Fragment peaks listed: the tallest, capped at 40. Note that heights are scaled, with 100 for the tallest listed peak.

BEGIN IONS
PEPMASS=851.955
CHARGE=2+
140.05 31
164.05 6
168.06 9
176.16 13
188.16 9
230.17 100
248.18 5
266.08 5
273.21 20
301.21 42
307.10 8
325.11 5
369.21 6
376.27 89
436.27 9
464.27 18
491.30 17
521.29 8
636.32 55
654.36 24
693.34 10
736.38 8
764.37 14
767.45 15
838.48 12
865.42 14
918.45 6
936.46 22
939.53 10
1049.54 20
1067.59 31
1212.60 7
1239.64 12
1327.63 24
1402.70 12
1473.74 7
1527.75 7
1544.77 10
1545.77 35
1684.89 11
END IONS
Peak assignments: y1 (376.27), y2 (491.30), y3 (654.36), y4 (767.45), y5 (838.48), y6 (939.53), y8 (1067.59), y10 (1239.64), y11 (1402.70), b1 (301.21), b2 (464.27), b3 (521.29), b4 (636.32), b5 (693.34), b6 (764.37), b7 (865.42), b8 (936.46), b9 (1049.54), b10 (1212.60), b11 (1327.63), b8-18 (918.45), a1 (273.21), a2 (436.27), a6 (736.38), tag ion (230.17)
Top candidate: [+229.1629]-AYGDGATALYDK[+229.1629]
Confidence: high
Mods: a TMT 6/10/11-plex tag on the N-terminus and a TMT 6/10/11-plex tag on K12 | Explained intensity: 78% | Bond coverage: 11 of 11 | Source protein: ATP synthase subunit gamma (NEMVEDRAFT_v1g239595, A7RNI6) | Protein's organism: Nematostella vectensis | Precursor neutral mass: 1701.895 Da

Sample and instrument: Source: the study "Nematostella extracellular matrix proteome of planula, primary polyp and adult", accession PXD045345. The sample is from Nematostella vectensis. Conditions of this sample: material: decellularized mesoglea (extracellular matrix). For digestion, trypsin was used. Instrument: Q Exactive.